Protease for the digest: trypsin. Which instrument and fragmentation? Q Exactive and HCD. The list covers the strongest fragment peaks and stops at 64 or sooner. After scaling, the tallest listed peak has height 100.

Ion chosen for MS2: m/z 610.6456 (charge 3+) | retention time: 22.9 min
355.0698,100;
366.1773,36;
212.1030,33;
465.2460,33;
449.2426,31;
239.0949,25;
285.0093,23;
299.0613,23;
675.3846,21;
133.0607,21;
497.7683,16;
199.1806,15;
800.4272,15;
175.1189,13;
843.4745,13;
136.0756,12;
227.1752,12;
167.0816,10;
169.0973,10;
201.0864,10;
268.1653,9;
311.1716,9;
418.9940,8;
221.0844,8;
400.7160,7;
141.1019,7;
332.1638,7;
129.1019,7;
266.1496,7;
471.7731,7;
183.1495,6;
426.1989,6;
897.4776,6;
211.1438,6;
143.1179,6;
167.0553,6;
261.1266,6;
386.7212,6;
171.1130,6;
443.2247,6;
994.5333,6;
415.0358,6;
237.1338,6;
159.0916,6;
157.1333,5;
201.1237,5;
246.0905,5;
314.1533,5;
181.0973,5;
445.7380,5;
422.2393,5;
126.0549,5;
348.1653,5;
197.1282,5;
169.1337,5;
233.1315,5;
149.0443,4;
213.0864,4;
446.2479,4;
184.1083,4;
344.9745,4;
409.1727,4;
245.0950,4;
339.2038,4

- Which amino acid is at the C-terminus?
  The residue is asparagine (N).

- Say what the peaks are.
  * 133.0607 = y(1)
* 443.2247 = y(4)
* 366.1773 = b(3)
* 465.2460 = b(4)
* 675.3846 = b(6)
* 386.7212 = b(7) 2+
* 843.4745 = b(8)
* 422.2393 = b(8) 2+
* 471.7731 = b(9) 2+
* 426.1989 = y(4)-NH3
* 348.1653 = b(3)-H2O
* 201.1237 = a(2)
* 268.1653 = int(PAV)
* 311.1716 = int(PNV)
* 339.2038 = int(PAVA)

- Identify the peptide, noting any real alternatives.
  DLHVPIPAVAEMNPNVN
Match probability: 0.99

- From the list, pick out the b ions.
  b3, b4, b6, b7, b8 and b9.